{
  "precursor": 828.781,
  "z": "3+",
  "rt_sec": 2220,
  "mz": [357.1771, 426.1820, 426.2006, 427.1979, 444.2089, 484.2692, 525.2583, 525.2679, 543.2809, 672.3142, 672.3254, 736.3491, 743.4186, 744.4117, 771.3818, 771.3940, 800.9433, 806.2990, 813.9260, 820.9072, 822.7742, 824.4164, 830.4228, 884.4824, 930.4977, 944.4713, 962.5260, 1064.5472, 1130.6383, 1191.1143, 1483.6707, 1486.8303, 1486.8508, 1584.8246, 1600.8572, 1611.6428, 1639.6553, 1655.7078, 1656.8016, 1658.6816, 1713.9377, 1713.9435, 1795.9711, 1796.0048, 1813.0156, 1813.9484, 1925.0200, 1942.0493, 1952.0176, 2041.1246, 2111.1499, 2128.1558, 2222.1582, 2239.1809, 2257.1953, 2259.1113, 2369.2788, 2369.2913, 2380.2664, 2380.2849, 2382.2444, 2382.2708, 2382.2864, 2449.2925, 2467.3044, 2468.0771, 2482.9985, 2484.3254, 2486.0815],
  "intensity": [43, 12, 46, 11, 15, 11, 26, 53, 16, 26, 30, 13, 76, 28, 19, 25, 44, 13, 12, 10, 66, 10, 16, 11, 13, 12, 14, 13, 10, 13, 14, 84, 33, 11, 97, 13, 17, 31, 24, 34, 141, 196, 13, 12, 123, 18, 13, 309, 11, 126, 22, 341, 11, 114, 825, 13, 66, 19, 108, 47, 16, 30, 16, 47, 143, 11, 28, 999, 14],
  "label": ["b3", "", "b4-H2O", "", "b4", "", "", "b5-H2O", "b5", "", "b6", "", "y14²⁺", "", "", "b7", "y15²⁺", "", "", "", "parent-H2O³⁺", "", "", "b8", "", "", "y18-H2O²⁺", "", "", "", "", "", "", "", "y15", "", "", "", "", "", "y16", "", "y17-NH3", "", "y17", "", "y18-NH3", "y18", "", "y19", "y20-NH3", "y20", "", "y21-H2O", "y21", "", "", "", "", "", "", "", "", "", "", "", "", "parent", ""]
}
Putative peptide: NIESVEVIDGSGRVVNQIRGTNK
Match confidence: 90%
Modified residues: none
Molecular formula: C103H178N34O37
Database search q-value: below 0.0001
Protein: T9SS C-terminal target domain-containing protein (D1632_04965, A0A3M7LFJ5)
Organism: Chryseobacterium nematophagum
Order not shown by the fragments: N1-I2, G10-K23

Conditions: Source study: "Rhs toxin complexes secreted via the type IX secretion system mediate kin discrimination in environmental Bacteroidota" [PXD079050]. Species of origin: Chryseobacterium nematophagum. Sample details: material: culture supernatant (secreted proteins); genotype: wild type; time: overnight culture; extract: TCA precipitation. Digestion protease: trypsin. MS instrument: timsTOF HT.